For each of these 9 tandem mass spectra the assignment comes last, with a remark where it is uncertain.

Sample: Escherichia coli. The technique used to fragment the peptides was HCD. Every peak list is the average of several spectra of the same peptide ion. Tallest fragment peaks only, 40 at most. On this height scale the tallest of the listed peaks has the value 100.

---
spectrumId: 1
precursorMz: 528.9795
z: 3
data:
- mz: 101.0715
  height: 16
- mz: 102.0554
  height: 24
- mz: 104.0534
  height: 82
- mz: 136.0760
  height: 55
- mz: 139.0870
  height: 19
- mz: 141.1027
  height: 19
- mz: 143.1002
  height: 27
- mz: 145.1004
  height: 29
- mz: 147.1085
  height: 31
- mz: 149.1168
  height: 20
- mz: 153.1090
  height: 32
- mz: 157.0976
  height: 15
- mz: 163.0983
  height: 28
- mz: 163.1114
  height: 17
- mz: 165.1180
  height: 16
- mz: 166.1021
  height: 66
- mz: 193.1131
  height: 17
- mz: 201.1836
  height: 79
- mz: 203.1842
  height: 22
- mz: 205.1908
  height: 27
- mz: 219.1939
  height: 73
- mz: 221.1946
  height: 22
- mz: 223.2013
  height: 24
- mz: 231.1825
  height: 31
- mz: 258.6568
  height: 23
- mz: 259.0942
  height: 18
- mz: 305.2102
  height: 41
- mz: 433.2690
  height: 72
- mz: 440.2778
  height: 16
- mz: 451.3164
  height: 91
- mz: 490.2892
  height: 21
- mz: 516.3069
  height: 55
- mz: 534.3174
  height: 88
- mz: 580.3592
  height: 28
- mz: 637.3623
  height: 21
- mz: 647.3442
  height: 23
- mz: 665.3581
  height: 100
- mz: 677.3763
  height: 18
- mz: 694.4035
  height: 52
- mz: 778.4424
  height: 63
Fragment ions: 451.3164 (y1 +K(+304.21)), 580.3592 (y2 +E), 694.4035 (y3 +N), 433.2690 (b1 +(+304.21)-Q), 534.3174 (b2 +T), 665.3581 (b3 +M), 778.4424 (b4 +L), 677.3763 (y3-NH3), 516.3069 (b2-H2O), 647.3442 (b3-H2O), 637.3623 (a3), 101.0715 (Imm-Q), 102.0554 (Imm-E), 104.0534 (Imm-M), 305.2102 (tag ion)
Top candidate: (+304.21)-QTMLINEK(+304.21)
Estimated confidence: 0.99
Alternative assignments: none

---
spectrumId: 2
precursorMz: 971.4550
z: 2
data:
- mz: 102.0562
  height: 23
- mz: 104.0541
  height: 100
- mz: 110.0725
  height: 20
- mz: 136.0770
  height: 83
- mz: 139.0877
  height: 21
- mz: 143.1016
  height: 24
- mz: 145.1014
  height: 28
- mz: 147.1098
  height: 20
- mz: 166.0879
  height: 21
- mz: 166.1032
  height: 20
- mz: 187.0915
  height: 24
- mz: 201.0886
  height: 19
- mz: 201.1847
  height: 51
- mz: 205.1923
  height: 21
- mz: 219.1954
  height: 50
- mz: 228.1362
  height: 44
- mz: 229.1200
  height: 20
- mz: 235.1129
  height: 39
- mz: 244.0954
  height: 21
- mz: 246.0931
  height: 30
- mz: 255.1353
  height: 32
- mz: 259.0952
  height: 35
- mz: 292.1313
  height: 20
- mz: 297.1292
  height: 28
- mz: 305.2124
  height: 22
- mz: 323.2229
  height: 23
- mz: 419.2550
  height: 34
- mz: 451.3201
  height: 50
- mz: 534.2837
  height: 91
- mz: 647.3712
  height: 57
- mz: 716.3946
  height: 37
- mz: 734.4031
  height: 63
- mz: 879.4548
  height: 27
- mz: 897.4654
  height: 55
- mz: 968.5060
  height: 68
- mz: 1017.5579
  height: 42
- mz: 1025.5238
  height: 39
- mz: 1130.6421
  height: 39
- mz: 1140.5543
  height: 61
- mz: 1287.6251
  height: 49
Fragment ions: 166.0879 (y1 +F), 297.1292 (y2 +M), 419.2550 (b1 +(+304.21)-N), 534.2837 (b2 +D), 647.3712 (b3 +L), 734.4031 (b4 +S), 897.4654 (b5 +Y), 968.5060 (b6 +A), 1025.5238 (b7 +G), 1140.5543 (b8 +N(+0.98)), 1287.6251 (b9 +F), 716.3946 (b4-H2O), 879.4548 (b5-H2O), 228.1362 (internal LN), 229.1200 (internal DL), 235.1129 (internal YA), 244.0954 (internal AGN(+0.98)), 246.0931 (internal NM), 292.1313 (internal YAG), 104.0541 (Imm-M), 136.0770 (Imm-Y), 305.2124 (tag ion)
Top candidate: (+304.21)-NDLSYAGN(+0.98)FLNMMF
Estimated confidence: 0.99
Alternative assignments: none

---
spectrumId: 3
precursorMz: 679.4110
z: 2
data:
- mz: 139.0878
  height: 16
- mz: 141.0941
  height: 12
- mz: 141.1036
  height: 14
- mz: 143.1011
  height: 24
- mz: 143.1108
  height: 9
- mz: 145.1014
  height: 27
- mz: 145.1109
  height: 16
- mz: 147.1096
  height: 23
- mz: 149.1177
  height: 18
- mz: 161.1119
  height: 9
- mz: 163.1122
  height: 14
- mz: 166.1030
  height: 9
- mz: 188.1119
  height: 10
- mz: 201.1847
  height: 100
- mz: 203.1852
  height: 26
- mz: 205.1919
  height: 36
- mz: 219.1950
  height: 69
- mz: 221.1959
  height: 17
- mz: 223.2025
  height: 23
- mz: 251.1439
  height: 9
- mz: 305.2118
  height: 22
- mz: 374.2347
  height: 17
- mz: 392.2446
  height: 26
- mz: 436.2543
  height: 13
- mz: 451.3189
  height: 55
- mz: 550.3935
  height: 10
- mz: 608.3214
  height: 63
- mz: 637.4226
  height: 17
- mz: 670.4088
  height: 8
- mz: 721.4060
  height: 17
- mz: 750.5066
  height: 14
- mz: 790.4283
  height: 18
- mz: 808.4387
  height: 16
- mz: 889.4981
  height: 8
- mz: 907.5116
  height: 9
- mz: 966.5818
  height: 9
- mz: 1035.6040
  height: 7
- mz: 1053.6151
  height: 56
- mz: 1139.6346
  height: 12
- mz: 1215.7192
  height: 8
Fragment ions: 451.3189 (y1 +K(+304.21)), 550.3935 (y2 +V), 637.4226 (y3 +S), 750.5066 (y4 +I), 966.5818 (y6 +TD), 392.2446 (b1 +(+304.21)-S), 608.3214 (b3 +TD), 721.4060 (b4 +I), 808.4387 (b5 +S), 907.5116 (b6 +V), 790.4283 (b5-H2O), 889.4981 (b6-H2O), 670.4088 (precursor-H2O(2+)), 305.2118 (tag ion)
Top candidate: (+304.21)-STDISVK(+304.21)
Estimated confidence: 0.99
Alternative assignments: none

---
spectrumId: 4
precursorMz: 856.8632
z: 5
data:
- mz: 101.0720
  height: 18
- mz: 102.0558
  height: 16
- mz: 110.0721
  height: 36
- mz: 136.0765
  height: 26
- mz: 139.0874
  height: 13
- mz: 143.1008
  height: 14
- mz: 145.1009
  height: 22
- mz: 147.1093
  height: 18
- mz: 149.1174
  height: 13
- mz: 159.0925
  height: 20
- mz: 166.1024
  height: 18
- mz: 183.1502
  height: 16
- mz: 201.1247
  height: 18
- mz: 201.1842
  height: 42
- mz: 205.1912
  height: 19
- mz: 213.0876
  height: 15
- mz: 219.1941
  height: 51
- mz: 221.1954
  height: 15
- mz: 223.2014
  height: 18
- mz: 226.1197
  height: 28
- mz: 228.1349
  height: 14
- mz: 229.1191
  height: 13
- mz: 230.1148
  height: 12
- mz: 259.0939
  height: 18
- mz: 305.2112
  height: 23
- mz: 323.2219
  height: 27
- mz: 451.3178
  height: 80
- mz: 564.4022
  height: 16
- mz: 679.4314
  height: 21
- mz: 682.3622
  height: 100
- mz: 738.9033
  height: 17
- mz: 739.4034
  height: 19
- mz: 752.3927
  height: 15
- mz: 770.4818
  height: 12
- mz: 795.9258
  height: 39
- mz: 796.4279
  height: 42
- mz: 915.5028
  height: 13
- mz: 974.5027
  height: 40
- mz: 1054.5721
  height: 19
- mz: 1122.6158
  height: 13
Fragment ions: 451.3178 (y1 +K(+304.21)), 1122.6158 (y7), 682.3622 (b10(2+)), 738.9033 (b11(2+) +I), 795.9258 (b12(2+) +N), 974.5027 (b15(2+) +LED), 101.0720 (Imm-Q), 102.0558 (Imm-E), 110.0721 (Imm-H), 136.0765 (Imm-Y), 305.2112 (tag ion), 739.4034 (b11(2+) 13C), 796.4279 (b12(2+) 13C)
Top candidate: (+304.21)-RTEITANSADINLEDLITQEDVVVTLSHQGYVK(+304.21)
Estimated confidence: 0.60
Alternative assignments: none

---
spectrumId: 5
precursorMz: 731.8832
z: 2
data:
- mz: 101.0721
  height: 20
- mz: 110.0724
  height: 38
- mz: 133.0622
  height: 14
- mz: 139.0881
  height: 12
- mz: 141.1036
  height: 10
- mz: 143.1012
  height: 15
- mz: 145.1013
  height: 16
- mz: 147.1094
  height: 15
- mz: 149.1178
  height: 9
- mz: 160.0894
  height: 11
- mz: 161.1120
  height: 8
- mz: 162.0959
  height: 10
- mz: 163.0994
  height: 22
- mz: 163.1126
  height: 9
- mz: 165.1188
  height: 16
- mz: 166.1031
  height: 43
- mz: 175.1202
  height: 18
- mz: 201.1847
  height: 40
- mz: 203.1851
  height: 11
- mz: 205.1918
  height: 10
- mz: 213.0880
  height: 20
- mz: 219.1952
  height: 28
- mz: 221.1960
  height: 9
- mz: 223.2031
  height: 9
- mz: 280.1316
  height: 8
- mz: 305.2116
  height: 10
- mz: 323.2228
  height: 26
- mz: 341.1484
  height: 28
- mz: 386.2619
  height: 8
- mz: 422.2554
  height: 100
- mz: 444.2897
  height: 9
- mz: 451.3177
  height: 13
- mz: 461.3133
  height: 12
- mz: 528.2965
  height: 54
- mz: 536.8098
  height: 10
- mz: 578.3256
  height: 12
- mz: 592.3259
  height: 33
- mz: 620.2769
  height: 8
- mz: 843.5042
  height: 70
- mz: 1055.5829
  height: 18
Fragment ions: 133.0622 (y2 +GG), 280.1316 (y3 +F), 620.2769 (y6 +PDQ), 461.3133 (b1 +(+304.21)-R), 843.5042 (b5), 422.2554 (b5(2+)), 1055.5829 (b7 +PD), 528.2965 (b7(2+)), 592.3259 (b8(2+) +Q), 341.1484 (internal PDQ), 101.0721 (Imm-Q), 305.2116 (tag ion)
Top candidate: (+304.21)-RLGPDPDQFGG
Estimated confidence: 0.99
Alternative assignments: none

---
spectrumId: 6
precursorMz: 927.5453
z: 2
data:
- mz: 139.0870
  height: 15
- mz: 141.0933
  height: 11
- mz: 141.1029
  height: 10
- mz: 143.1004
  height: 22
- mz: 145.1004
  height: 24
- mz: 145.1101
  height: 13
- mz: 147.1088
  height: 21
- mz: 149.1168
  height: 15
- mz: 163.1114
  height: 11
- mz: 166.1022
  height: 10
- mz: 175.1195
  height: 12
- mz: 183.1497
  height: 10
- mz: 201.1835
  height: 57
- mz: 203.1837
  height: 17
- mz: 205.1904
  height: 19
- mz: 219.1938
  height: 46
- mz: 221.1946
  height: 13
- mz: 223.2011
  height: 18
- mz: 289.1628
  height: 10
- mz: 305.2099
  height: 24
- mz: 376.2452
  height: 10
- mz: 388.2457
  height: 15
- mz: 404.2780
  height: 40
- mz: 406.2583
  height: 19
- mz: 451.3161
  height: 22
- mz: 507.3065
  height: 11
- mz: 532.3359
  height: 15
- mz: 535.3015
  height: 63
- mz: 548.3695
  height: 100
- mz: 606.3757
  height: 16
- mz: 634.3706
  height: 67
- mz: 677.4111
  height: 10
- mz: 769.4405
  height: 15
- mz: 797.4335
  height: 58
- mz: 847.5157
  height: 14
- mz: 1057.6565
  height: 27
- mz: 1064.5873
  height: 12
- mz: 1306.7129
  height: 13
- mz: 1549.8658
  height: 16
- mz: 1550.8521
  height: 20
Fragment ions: 451.3161 (y1 +K(+304.21)), 548.3695 (y2 +P), 677.4111 (y3 +E), 847.5157 (y5 +GI), 1057.6565 (y7 +PI), 406.2583 (b1 +(+304.21)-T), 535.3015 (b2 +E), 634.3706 (b3 +V), 797.4335 (b4 +Y), 1064.5873 (b7 +PIG), 1306.7129 (b9 +IE), 507.3065 (a2), 606.3757 (a3), 769.4405 (a4), 305.2099 (tag ion)
Top candidate: (+304.21)-TEVYPIGIEPK(+304.21)
Estimated confidence: 0.99
Alternative assignments: none

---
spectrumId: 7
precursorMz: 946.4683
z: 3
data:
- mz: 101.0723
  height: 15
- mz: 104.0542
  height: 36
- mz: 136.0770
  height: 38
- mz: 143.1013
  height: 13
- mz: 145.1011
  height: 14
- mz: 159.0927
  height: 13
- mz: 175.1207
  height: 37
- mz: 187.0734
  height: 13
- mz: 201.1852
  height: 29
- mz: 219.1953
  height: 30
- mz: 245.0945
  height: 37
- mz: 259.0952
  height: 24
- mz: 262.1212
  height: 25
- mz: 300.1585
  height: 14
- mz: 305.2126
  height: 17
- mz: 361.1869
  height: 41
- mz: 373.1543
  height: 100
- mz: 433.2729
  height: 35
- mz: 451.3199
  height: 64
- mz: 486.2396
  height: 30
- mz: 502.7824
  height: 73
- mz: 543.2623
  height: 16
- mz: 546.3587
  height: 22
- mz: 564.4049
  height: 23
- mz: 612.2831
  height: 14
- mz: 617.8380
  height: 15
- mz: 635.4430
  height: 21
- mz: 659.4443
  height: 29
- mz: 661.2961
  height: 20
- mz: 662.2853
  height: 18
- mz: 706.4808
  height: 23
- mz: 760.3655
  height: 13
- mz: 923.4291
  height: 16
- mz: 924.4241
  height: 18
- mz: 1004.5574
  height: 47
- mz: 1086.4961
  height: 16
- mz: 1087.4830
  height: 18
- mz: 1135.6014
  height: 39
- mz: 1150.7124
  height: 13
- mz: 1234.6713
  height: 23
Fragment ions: 175.1207 (y1 +R), 361.1869 (y3 +GE), 661.2961 (y6 +GEN), 760.3655 (y7 +V), 923.4291 (y8 +Y), 1086.4961 (y9 +Y), 433.2729 (b1 +(+304.21)-Q), 546.3587 (b2 +L), 659.4443 (b3 +L), 1004.5574 (b6 +C(+57.02)QG), 1135.6014 (b7 +M), 1234.6713 (b8 +V), 300.1585 (internal LAD), 101.0723 (Imm-Q), 104.0542 (Imm-M), 136.0770 (Imm-Y), 305.2126 (tag ion), 1087.4830 (y9 13C)
Top candidate: (+304.21)-QLLC(+57.02)QGMVLADAFYYVGENGER
Estimated confidence: 0.99
Alternative assignments: none

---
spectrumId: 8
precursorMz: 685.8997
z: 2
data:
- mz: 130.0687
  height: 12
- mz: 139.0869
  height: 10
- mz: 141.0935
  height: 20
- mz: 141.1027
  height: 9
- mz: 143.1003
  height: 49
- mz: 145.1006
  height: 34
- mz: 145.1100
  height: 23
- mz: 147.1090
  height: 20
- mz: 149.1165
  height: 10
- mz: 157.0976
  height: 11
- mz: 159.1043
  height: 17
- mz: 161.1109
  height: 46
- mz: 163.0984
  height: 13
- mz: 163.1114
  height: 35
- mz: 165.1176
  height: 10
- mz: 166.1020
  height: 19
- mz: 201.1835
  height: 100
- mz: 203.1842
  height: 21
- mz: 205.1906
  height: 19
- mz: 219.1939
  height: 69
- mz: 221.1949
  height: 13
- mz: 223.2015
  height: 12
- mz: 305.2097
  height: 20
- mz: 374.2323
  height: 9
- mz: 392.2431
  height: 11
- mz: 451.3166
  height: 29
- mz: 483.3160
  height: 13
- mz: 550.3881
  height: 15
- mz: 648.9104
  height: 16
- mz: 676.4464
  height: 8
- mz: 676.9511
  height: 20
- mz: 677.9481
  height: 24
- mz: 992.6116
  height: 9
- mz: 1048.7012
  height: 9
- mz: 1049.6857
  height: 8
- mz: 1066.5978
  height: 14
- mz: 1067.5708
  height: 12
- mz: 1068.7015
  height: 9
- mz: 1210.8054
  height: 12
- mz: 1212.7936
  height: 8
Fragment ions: 451.3166 (y1 +K(+304.21)), 392.2431 (b1 +(+304.21)-S), 305.2097 (tag ion)
Top candidate: (+304.21)-SVSGPGMK(+304.21)
Estimated confidence: 0.90
Alternative assignments: none

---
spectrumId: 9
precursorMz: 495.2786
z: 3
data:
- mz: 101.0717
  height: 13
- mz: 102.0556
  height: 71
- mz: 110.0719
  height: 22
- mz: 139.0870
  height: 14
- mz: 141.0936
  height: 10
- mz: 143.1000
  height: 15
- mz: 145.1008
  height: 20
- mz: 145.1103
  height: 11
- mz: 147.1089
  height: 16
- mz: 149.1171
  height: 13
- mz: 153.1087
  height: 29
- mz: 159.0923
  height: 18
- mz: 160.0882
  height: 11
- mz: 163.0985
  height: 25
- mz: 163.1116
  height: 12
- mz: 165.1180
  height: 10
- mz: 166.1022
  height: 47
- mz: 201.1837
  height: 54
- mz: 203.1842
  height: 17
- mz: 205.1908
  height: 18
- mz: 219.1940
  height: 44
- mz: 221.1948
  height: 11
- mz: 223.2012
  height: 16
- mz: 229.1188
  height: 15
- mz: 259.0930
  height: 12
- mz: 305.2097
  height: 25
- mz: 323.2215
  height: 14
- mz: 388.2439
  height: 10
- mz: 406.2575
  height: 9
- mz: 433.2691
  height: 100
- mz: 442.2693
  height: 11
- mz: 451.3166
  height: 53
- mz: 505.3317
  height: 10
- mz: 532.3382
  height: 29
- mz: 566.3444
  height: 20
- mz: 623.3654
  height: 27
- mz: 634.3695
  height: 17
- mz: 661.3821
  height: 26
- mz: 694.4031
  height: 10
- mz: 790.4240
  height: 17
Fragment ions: 451.3166 (y1 +K(+304.21)), 566.3444 (y2 +D), 623.3654 (y3 +G), 694.4031 (y4 +A), 433.2691 (b1 +(+304.21)-Q), 532.3382 (b2 +V), 661.3821 (b3 +E), 790.4240 (b4 +E), 101.0717 (Imm-Q), 102.0556 (Imm-E), 305.2097 (tag ion)
Top candidate: (+304.21)-QVEEAGDK(+304.21)
Estimated confidence: 0.99
Alternative assignments: none